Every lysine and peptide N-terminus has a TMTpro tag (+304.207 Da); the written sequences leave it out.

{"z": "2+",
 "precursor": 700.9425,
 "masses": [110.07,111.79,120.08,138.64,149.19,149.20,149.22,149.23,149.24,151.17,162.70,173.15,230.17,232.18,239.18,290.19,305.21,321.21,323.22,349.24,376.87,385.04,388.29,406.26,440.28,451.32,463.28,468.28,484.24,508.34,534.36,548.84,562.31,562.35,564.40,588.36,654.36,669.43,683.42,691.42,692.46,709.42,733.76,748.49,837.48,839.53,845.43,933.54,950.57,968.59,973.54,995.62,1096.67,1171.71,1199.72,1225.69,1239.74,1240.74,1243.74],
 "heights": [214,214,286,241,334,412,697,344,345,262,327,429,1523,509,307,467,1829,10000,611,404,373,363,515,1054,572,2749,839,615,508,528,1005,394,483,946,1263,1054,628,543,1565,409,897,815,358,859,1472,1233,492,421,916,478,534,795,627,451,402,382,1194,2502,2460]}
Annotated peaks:
y1 +K: 451.32
y2 +L: 564.40
y3 +Q: 692.46
y4 +F: 839.53
y6 +GV: 995.62
b1 +T: 406.26
b2 +G: 463.28
b3 +V: 562.35
b4 +F: 709.42
b5 +Q: 837.48
b6 +L: 950.57
b4-H2O: 691.42
b6-NH3: 933.54
a3: 534.36
F immonium: 120.08
cleaved tag: 305.21
Assignment: TGVFQLK - secure, 99%
Chemical formula: C53[13C]14H111N11[15N]4O16 | Calculated mass: 1399.8684 Da | Precursor mass error: +1.4 ppm | Explained intensity: 32% | Bonds covered: 6 of 6 | From protein: Leucine-rich repeat-containing protein 57 (Lrrc57, Q9D1G5) | Observed mass: 1399.870 Da

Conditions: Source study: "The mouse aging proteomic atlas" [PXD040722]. Species sampled: Mus musculus. The sample: strain: C57BL/6J; genotype: wild type; mixed in run: ages 6, 15, 24 and 30 months. Cleaved with trypsin. Run on Orbitrap Fusion Lumos.